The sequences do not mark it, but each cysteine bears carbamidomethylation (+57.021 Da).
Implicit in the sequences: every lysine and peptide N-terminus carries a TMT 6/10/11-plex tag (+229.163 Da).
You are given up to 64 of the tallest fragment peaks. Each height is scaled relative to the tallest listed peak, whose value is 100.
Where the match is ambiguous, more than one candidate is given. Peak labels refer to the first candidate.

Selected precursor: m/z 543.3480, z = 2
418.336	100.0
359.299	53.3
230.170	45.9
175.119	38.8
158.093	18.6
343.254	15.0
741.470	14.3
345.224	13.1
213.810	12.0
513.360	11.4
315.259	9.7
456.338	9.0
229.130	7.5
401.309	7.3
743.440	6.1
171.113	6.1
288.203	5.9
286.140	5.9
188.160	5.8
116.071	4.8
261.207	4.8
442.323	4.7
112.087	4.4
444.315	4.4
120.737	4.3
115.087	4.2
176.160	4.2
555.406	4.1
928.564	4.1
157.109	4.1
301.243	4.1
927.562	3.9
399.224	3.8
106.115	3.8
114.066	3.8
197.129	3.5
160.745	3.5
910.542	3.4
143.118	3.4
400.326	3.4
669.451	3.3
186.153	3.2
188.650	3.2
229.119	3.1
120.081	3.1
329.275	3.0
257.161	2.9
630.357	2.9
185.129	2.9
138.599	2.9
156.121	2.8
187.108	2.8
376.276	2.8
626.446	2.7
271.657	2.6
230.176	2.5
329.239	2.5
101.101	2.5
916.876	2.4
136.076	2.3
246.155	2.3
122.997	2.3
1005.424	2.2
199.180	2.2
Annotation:
* 112.087 = immonium R-NH3
* 157.109 = y1-H2O
* 158.093 = y1-NH3
* 175.119 = y1
* 229.130 = y2-NH3
* 230.170 = tag ion
* 246.155 = y2
* 286.140 = int(GID)
* 315.259 = a1
* 343.254 = b1
* 345.224 = y3
* 399.224 = int(LGID)
* 456.338 = b2
* 513.360 = b3
* 626.446 = b4
* 630.357 = y6
* 741.470 = b5
* 743.440 = y7
Ranked matches:
1) LLGIDVAR	0.99
Modifications: only the fixed ones | Molecular formula: C46[13C]4H89N12[15N]O13 | Calculated mass: 1084.6807 Da | Protein: Protein panoramix (Panx, Q9W2H9) | Location: 412-419 | Residues the ladder does not order: none

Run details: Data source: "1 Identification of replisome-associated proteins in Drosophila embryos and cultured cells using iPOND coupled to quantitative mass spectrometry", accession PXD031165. Species sampled: Drosophila melanogaster. Sample details: material: whole embryos; time: 3-5 h after egg laying (post-MZT); extract: iPOND streptavidin pull-down of EdU-labelled nascent chromatin; multiplexed conditions: EdU pulse and thymidine chase replicates. Protein cleavage by trypsin. The spectra were recorded with HCD fragmentation.